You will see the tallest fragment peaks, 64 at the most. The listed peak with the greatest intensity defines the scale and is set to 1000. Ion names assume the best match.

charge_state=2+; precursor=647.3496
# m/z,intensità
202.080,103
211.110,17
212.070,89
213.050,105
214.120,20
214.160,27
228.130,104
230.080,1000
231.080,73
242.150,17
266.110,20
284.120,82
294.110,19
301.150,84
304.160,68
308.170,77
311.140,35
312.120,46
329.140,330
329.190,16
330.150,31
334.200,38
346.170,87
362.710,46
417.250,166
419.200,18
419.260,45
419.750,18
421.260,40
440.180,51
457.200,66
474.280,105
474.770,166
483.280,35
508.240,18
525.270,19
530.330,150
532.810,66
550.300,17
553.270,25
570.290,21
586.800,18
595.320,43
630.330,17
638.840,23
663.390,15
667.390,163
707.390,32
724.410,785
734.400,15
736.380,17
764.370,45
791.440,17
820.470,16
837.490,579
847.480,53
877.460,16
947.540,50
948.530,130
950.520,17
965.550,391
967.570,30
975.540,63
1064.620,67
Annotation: y2+ +ER at 304.16, y3+ +L at 417.25, y4+ +I at 530.33, y5+ +H at 667.39, y5++ at 334.20, y6+ +G at 724.41, y6++ at 362.71, y7+ +L at 837.49, y8+ +Q at 965.55, y8++ at 483.28, y9+ +V at 1064.62, y9++ at 532.81, b2+ +DN at 230.08, b3+ +V at 329.14, b4+ +Q at 457.20, b5+ +L at 570.29, b7+ +GH at 764.37, b8+ +I at 877.46, y6-NH3+ at 707.39, y7-NH3+ at 820.47, y8-H2O+ at 947.54, y8-NH3+ at 948.53, y8-H2O++ at 474.28, y8-NH3++ at 474.77, b2-H2O+ at 212.07, b2-NH3+ at 213.05, b3-H2O+ at 311.14, b3-NH3+ at 312.12, b4-NH3+ at 440.18, b5-NH3+ at 553.27, a2+ at 202.08, a3+ at 301.15, parent-NH3++ at 638.84, internal NV at 214.12, internal QL at 242.15, internal LGH at 308.17
Peptide: DNVQLGHILER (secure)
Modified residues: none | Elemental formula: C55H92N18O18 | Theoretical neutral mass: 1292.6837 Da | Precursor mass error: +0.7 ppm | Explained intensity: 84% | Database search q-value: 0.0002 | Source protein: ATP-binding cassette sub-family D member 3 (Abcd3, P16970) | Taxon: Rattus norvegicus | Neutral mass: 1292.685 Da | Peptide ends: one end was not made by the enzyme | Order not shown by the fragments: D1-N2, E10-R11

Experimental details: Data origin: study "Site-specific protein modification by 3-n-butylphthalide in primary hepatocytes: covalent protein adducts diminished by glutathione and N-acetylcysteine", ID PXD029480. The origin of the sample is Rattus norvegicus. The proteins were cleaved with trypsin. The mass spectrometer used for acquisition was Q Exactive HF-X.